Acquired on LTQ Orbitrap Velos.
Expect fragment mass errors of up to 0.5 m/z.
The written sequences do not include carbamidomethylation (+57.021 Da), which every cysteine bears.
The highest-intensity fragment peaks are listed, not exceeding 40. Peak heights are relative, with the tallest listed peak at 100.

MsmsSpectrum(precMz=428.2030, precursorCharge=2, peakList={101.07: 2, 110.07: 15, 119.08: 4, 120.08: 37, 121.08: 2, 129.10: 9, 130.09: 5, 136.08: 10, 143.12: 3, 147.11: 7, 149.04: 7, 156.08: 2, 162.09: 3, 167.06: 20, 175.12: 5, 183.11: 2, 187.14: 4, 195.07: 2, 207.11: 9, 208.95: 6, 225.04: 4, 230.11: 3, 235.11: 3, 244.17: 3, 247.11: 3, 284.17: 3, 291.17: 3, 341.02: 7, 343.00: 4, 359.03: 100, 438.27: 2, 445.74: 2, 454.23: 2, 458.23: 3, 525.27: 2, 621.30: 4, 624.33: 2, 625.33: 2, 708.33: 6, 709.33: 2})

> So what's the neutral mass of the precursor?
Neutral mass: 854.391 Da; formula: (m/z − 1.00728) × 2.

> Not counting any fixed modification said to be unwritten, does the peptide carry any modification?
Yes, report phosphorylation on S3.

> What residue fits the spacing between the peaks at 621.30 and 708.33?
The separation is 87.03, consistent with serine (S) at residue mass 87.03.

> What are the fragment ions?
147.11 (y1+) | 454.23 (y4+) | 621.30 (y5+) | 708.33 (y6+) | 235.11 (b2+) | 709.33 (b6+) | 129.10 (y1-H2O+) | 207.11 (a2+)

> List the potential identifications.
FSS[+79.9663]PPLK
Probability correct: 0.95

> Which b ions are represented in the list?
b2 and b6.

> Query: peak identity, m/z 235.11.
m/z 235.11 is assigned as b2+, that is, the first 2 residues (FS), charge 1+.

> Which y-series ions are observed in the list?
y1, y4, y5 and y6.